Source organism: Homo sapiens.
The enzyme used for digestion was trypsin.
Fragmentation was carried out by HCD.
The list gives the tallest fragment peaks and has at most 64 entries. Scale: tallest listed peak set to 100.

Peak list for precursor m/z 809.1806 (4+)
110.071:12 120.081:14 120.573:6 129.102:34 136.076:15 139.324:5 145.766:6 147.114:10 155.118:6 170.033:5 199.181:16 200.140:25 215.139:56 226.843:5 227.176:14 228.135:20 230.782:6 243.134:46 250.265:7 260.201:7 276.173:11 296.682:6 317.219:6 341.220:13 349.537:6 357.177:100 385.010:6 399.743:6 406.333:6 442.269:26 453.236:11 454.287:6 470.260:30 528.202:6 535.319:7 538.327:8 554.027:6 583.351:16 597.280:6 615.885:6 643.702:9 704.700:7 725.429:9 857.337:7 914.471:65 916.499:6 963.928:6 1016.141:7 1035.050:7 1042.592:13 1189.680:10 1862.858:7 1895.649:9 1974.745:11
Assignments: {"y1": 147.114, "y2": 260.201, "y3": 317.219, "y8": 914.471, "y18 2+": 1035.050, "b2": 243.134, "b3": 357.177, "b4": 470.260, "b5": 583.351, "y1-H2O": 129.102, "b4-NH3": 453.236, "a2": 215.139, "a4": 442.269, "internal-LL-CO": 199.181, "internal-NL-CO": 200.140, "internal-LL": 227.176, "internal-NL": 228.135, "internal-FK": 276.173, "internal-NLL": 341.220, "immonium H": 110.071, "immonium F": 120.081}
Top candidate: LENLLLLDLQHN[Deamidated]RLSDGVFKPDTFHGLK (prob. 60%); alternatively LENLLLLDLQ[Deamidated]HNRLSDGVFKPDTFHGLK (prob. 20%); alternatively LENLLLLDLQHNRLSDGVFKPDTFHGLK as its M+1 isotope (prob. 10%)
From protein: Prolargin (PRELP, P51888) | Location: 194-221 | Protein's organism: Homo sapiens